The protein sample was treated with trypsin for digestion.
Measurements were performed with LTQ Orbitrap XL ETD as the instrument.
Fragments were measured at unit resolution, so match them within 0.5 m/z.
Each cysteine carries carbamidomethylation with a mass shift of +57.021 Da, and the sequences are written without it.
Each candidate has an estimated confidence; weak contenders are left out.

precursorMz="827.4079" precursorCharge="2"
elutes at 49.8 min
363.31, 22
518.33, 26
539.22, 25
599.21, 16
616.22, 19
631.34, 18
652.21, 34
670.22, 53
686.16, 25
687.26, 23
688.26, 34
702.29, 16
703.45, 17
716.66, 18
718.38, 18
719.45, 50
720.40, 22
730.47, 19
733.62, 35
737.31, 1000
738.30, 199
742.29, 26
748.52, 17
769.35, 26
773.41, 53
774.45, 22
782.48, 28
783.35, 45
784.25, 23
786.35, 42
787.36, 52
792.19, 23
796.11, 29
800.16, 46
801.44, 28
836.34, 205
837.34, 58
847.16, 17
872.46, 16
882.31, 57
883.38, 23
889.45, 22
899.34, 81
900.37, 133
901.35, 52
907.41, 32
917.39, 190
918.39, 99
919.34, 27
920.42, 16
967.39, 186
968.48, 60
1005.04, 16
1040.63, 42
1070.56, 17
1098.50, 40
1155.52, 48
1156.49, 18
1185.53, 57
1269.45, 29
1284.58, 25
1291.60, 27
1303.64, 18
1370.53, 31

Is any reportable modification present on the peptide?
No modifications to list.

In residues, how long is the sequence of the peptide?
Number of residues: 15.

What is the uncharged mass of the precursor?
Mass (neutral) 1652.801 Da, computed as (m/z − 1.00728) × 2.

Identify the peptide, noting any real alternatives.
AVITNGMMVPNYSTR (very high)

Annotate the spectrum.
737.31 -> y6, 836.34 -> y7, 738.30 -> y6 iso1, 917.39 -> b9, 967.39 -> y8, 900.37 -> b9-17, 918.39 -> b9 iso1, 899.34 -> b9-18, 968.48 -> y8 iso1, 837.34 -> y7 iso1, 670.22 -> b7-17, 901.35 -> b9-17 iso1, 1155.52 -> y10, 1098.50 -> y9, 1370.53 -> y12, 1269.45 -> y11, 801.44 -> b8-17, 1291.60 -> b12, 742.29 -> y13^2, 539.22 -> b6-17, 687.26 -> b7, 889.45 -> a9, 1156.49 -> y10 iso1

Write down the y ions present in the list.
y6, y7, y8, y9, y10, y11, y12 and y13.

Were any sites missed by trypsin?
No missed cleavages.

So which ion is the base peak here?
The peak at m/z 737.31 is assigned to y6, which represents the last 6 residues (PNYSTR), charge 1+.